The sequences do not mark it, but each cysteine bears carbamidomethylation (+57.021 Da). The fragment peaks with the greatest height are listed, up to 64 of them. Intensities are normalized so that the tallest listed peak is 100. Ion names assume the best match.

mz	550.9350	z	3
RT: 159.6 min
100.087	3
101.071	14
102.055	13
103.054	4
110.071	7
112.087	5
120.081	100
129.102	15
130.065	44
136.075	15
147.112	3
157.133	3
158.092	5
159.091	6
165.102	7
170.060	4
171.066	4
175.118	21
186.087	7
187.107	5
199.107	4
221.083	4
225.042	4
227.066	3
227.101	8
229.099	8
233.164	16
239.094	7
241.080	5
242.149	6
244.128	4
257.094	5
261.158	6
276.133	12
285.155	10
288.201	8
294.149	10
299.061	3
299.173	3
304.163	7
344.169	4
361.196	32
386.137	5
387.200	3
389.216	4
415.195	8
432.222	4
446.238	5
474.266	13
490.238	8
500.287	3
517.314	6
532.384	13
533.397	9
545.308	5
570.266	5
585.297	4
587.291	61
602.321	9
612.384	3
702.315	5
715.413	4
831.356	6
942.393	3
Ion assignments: 175.118 y1 +R | 361.196 y2 +W | 490.238 y3 +E | 587.291 y4 +P | 294.149 y4++ | 702.315 y5 +D | 831.356 y6 +E | 261.158 b2 +FL | 389.216 b3 +Q | 446.238 b4 +G | 545.308 b5 +V | 158.092 y1-NH3 | 344.169 y2-NH3 | 570.266 y4-NH3 | 942.393 y7-NH3 | 233.164 a2 | 517.314 a5 | 186.087 QG internal | 199.107 PE-CO internal | 227.101 PE internal | 242.149 LQ internal | 276.133 FQ internal | 285.155 QGV internal | 299.173 LQG internal | 304.163 GVF internal | 432.222 QGVF internal | 101.071 Q immonium | 102.055 E immonium | 112.087 R-NH3 immonium | 120.081 F immonium | 159.091 W immonium
Ranking:
  FLQGVFQEDPEWR [near certain, 99%]
PTMs: none
Formula: C77H107N19O22
Mass error: -0.4 ppm
Explained intensity: 62%
Observed mass: 1649.783 Da
Order not fixed by the main ion series: F1-L2, F6-Q7

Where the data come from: The sample comes from Homo sapiens. Experimental condition: material: peripheral blood mononuclear cells; treatment: inflammatory stimulation plus dexamethasone; extract: cytoplasmic proteins. The enzyme used for digestion was trypsin. Fragmentation used: HCD.